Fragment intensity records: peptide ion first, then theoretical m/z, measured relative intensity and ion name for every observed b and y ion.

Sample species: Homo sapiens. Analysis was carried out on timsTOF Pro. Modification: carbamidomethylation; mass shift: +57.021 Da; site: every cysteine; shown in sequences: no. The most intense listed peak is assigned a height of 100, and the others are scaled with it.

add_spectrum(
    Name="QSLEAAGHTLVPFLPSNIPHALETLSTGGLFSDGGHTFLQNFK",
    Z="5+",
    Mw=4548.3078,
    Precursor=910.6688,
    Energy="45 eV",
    data=[(216.10, 39, "b(2)"), (294.18, 30, "y(2)"), (408.22, 27, "y(3)"), (504.76, 45, "b(10)++"), (536.28, 14, "y(4)"), (546.29, 100, "y(9)++"), (574.80, 52, "y(10)++"), (649.37, 17, "y(5)"), (675.83, 40, "y(12)++"), (749.36, 34, "y(13)++"), (796.44, 15, "y(6)"), (805.90, 45, "y(14)++"), (897.48, 33, "y(7)"), (956.96, 42, "y(18)++"), (1008.51, 36, "b(10)"), (1013.51, 35, "y(19)++"), (1064.03, 47, "y(20)++"), (1091.56, 4, "y(9)"), (1107.58, 23, "b(11)"), (1148.58, 37, "y(10)"), (1185.09, 27, "y(22)++"), (1204.63, 26, "b(12)"), (1262.66, 22, "b(24)++"), (1350.64, 21, "y(12)"), (1351.70, 14, "b(13)")]
)

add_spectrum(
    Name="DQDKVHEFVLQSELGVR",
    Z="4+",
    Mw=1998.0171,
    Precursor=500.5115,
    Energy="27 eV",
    data=[(274.19, 52, "y(2)"), (331.21, 65, "y(3)"), (359.12, 43, "b(3)"), (444.29, 41, "y(4)"), (487.21, 72, "b(4)"), (500.23, 100, "b(8)++"), (549.76, 75, "b(9)++"), (573.34, 52, "y(5)"), (574.33, 65, "y(10)++"), (586.28, 82, "b(5)"), (660.37, 28, "y(6)"), (723.34, 61, "b(6)"), (778.37, 91, "b(13)++"), (852.38, 63, "b(7)"), (999.45, 36, "b(8)"), (1098.52, 75, "b(9)")]
)

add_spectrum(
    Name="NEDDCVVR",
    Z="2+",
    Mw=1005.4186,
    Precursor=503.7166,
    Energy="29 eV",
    data=[(274.19, 47, "y(2)"), (533.29, 44, "y(4)"), (648.31, 33, "y(5)"), (763.34, 56, "y(6)"), (892.38, 100, "y(7)")]
)

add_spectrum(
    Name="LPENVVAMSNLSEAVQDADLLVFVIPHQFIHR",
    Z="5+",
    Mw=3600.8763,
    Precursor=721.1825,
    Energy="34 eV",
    data=[(467.75, 100, "y(7)++"), (524.30, 54, "y(8)++"), (553.30, 41, "b(5)"), (652.37, 34, "b(6)"), (696.90, 67, "y(11)++"), (700.39, 53, "y(5)"), (723.40, 38, "b(7)"), (837.45, 13, "y(6)"), (867.50, 65, "y(14)++"), (934.50, 30, "y(7)"), (1024.56, 22, "y(17)++"), (1055.52, 30, "b(10)"), (1146.65, 35, "y(9)"), (1293.72, 32, "y(10)"), (1455.71, 28, "b(14)")]
)